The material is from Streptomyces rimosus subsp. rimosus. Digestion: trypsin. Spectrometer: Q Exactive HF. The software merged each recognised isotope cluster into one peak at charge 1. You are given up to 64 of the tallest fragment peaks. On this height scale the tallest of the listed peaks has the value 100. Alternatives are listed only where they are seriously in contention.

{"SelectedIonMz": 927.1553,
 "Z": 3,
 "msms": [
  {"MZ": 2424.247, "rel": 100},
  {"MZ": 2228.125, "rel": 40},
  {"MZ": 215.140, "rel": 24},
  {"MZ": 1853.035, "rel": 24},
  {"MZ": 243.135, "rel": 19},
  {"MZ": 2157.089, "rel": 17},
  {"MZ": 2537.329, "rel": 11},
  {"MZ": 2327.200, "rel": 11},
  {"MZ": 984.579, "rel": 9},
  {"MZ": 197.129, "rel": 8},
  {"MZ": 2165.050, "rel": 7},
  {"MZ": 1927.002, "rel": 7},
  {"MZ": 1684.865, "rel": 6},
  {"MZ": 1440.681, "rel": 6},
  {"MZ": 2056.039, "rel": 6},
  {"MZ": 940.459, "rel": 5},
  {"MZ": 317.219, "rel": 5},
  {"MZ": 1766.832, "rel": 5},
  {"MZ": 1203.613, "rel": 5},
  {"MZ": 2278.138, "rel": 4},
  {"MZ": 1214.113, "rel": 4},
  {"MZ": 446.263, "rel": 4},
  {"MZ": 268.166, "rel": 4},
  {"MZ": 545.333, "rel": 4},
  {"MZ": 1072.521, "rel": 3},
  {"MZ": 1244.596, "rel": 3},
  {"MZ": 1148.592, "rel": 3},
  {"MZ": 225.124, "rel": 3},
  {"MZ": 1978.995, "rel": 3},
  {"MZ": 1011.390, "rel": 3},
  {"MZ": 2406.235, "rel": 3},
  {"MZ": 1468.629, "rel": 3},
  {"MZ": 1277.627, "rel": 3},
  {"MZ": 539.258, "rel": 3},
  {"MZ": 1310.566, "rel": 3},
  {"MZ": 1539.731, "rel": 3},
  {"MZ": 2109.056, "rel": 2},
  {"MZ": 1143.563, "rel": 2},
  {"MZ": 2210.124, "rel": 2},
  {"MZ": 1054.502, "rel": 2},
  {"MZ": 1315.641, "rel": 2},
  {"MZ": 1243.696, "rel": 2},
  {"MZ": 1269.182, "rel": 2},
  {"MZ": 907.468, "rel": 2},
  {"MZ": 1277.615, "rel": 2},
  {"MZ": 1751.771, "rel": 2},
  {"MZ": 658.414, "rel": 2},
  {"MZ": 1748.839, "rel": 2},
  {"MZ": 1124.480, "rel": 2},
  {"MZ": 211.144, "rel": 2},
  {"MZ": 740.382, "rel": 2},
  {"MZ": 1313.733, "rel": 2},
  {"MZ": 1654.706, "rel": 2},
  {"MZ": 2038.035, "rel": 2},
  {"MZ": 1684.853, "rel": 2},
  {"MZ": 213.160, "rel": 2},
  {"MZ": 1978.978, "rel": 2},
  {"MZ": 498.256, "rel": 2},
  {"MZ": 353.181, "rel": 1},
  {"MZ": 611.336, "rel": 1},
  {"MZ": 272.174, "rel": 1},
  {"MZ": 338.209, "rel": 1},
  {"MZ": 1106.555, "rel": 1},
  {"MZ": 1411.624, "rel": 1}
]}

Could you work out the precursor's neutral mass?
With 1.00728 as the proton mass, (m/z − 1.00728) × 3 = 2778.444 Da.

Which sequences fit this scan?
EILPVATELEHRDEYPTQIVEGLK
ID confidence: 99%

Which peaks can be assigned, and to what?
317.219 y3
446.263 y4
545.333 y5
658.414 y6
984.579 y9
1684.865 y14
907.468 y15++
1927.002 y16
2056.039 y17
2157.089 y18
2228.125 y19
2327.200 y20
2424.247 y21
2537.329 y22
1269.182 y22++
243.135 b2
2038.035 y17-H2O
2210.124 y19-H2O
2406.235 y21-H2O
1203.613 y21-H2O++
225.124 b2-H2O
338.209 b3-H2O
215.140 a2
197.129 PV internal
211.144 LP internal
213.160 IV internal
268.166 PVA internal
498.256 PVATE internal

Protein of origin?
Acyl-CoA dehydrogenase (mmgC6, A0ABY3YV87), residues 29 to 52.

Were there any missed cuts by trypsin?
Uncut after R12; total 1.

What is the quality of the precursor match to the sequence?
The error is 0.0 ppm, given a calculated m/z of 927.1553.